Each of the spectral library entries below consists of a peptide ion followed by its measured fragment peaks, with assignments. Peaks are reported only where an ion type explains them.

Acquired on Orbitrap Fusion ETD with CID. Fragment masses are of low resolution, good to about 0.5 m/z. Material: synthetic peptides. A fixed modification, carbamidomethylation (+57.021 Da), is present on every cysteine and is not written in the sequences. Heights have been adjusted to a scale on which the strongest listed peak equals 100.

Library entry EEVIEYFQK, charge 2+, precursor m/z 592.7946
241.0 4 b_2-H2O
259.0 5 b_2
275.1 3 y_2
340.1 22 b_3-H2O
358.1 6 b_3
414.2 4 y_6(2+)
422.2 18 y_3
423.2 3 y_3 iso1
453.2 44 b_4-H2O
454.1 6 b_4-H2O iso1
463.6 10 y_7(2+)
471.2 4 b_4
582.3 26 b_5-H2O
583.2 9 b_5-H2O iso1
583.9 50 p-H2O(2+)
585.2 56 y_4
586.2 10 y_4 iso1
696.2 3 y_5-H2O
697.3 5 y_5-NH3
714.2 100 y_5
715.3 22 y_5 iso1
745.3 11 b_6-H2O
746.2 2 b_6-H2O iso1
827.3 36 y_6
828.3 9 y_6 iso1
892.3 7 b_7-H2O
926.4 15 y_7
927.5 4 y_7 iso1
1020.3 3 b_8-H2O
1038.3 3 b_8
Confidence in the match: 99%

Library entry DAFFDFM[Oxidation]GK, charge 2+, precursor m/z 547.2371
187.0 10 b_2
334.0 37 b_3
454.3 84 y_7(2+)
481.1 13 b_4
489.6 6 y_8(2+)
498.2 11 y_4
538.1 64 p-H2O(2+)
613.2 41 y_5
614.2 10 y_5 iso1
760.2 100 y_6
761.2 22 y_6 iso1
907.3 42 y_7
908.4 8 y_7 iso1
Confidence in the match: 99%

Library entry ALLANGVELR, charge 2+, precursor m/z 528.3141
157.0 9 y_1-H2O or a_2
175.1 6 y_1
185.1 26 b_2
288.1 16 y_2
298.2 40 b_3
341.2 10 a_4
344.1 8 y_6(2+)
369.2 26 b_4
417.2 42 y_3
418.2 6 y_3 iso1
436.3 100 y_8(2+)
466.2 15 b_5-NH3
483.3 21 b_5
484.3 8 b_5 iso1
492.9 9 y_9(2+)
516.3 20 y_4
517.3 6 y_4 iso1
519.0 73 p-H2O(2+)
573.3 40 y_5
574.3 8 y_5 iso1
622.3 23 b_7-NH3
623.3 5 b_7-NH3 iso1
639.3 9 b_7
687.3 81 y_6
688.3 14 y_6 iso1
741.3 6 y_7-NH3
758.3 87 y_7
759.3 16 y_7 iso1
768.3 8 b_8
854.4 9 y_8-NH3
871.4 71 y_8
872.4 15 y_8 iso1
881.4 10 b_9
Confidence in the match: 99%

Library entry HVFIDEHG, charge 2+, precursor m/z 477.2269
209.1 29 a_2
213.0 5 y_2
237.1 49 b_2
324.1 16 y_3-H2O
342.0 25 y_3
366.1 7 b_3-H2O
367.2 2 b_3-H2O iso1
384.2 5 b_3
385.2 1 b_3 iso1
439.8 34 b_7(2+)
457.2 5 y_4
458.2 2 y_4 iso1
468.0 34 p-H2O(2+)
497.2 2 b_4
570.2 9 y_5
571.1 2 y_5 iso1
594.2 2 b_5-H2O
612.2 44 b_5
613.2 9 b_5 iso1
699.3 3 y_6-H2O
717.2 100 y_6
718.2 25 y_6 iso1
741.3 17 b_6
742.3 6 b_6 iso1
816.3 17 y_7
817.2 5 y_7 iso1
Confidence in the match: 99%